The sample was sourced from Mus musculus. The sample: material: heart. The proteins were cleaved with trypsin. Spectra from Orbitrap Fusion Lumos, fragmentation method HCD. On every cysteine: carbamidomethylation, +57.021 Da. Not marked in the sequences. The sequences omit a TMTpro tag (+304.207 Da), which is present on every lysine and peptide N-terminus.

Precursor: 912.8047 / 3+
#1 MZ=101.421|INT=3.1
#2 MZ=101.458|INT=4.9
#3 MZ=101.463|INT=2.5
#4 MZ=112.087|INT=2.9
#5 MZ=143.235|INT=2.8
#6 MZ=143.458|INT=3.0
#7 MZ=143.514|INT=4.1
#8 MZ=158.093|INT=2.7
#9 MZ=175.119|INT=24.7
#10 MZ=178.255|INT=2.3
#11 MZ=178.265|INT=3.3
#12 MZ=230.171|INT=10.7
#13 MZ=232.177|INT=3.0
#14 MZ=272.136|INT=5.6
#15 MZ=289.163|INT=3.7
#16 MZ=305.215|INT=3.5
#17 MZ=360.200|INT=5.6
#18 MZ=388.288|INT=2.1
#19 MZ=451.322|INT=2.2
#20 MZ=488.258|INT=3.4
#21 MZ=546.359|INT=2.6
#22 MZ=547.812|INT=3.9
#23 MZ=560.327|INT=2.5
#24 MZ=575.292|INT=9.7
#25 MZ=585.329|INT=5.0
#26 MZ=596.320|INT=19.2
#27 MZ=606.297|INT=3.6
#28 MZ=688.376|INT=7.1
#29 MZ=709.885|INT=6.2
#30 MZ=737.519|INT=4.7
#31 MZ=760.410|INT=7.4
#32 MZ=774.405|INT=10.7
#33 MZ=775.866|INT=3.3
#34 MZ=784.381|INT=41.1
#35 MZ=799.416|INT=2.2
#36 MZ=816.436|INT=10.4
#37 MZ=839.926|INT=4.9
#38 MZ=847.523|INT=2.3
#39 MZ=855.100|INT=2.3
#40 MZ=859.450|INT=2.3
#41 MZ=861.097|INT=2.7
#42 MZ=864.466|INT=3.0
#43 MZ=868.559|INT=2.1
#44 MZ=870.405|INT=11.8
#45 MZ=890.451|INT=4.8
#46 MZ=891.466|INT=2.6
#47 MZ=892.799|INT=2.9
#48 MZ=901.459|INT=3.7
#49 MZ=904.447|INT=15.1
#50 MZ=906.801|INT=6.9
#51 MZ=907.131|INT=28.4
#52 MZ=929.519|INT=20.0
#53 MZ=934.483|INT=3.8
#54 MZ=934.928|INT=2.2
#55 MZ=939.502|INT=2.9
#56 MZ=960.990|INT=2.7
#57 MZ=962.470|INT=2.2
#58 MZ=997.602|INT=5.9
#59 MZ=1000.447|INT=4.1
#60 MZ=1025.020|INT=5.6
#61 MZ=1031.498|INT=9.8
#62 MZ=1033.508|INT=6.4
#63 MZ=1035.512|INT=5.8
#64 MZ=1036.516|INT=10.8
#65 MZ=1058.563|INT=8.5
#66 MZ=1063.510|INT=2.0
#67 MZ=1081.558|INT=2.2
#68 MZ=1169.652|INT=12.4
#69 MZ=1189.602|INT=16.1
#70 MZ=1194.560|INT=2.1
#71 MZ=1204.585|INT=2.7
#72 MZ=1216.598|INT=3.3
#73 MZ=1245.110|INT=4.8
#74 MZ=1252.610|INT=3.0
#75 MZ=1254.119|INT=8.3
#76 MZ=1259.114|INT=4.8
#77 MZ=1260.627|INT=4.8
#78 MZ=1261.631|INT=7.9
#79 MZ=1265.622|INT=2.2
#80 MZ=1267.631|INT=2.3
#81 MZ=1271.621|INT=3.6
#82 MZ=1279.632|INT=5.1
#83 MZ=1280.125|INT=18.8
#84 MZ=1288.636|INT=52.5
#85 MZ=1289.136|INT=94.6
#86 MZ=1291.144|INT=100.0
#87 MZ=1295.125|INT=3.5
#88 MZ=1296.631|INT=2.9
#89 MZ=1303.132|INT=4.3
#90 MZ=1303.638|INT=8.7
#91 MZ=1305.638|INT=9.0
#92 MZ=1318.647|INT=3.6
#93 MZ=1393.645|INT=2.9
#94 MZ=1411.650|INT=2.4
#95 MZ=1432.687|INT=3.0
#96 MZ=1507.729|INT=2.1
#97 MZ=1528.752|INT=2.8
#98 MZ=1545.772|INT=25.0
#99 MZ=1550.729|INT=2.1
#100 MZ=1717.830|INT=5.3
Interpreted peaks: [(175.119, "y1+ +R"), (289.163, "y2+ +N"), (360.200, "y3+ +A"), (488.258, "y4+ +Q"), (575.292, "y5+ +S"), (688.376, "y6+ +L"), (816.436, "y7+ +Q"), (929.519, "y8+ +I"), (1058.563, "y9+ +E"), (1189.602, "y10+ +M"), (1318.647, "y11+ +E"), (1432.687, "y12+ +N"), (1545.772, "y13+ +L"), (870.405, "y15++ +GD(na)"), (934.928, "y16++ +E"), (1000.447, "y17++ +M"), (737.519, "b1+ +K"), (868.559, "b2+ +M"), (997.602, "b3+ +E"), (596.320, "b5++ +GD(na)"), (709.885, "b7++ +LN"), (774.405, "b8++ +E"), (839.926, "b9++ +M"), (904.447, "b10++ +E"), (960.990, "b11++ +I"), (1025.020, "b12++ +Q"), (1081.558, "b13++ +L"), (158.093, "y1-NH3+"), (272.136, "y2-NH3+"), (1528.752, "y13-NH3+"), (906.801, "precursor-H2O+++"), (907.131, "precursor-NH3+++"), (112.087, "immonium R-NH3"), (305.215, "whole tag")]
Top hit: KMEGDLNEMEIQLSQANR, carrying a sodium ion in place of a proton (+21.982 Da) at an undetermined site, probability 0.90
Neutral mass: 2735.392 Da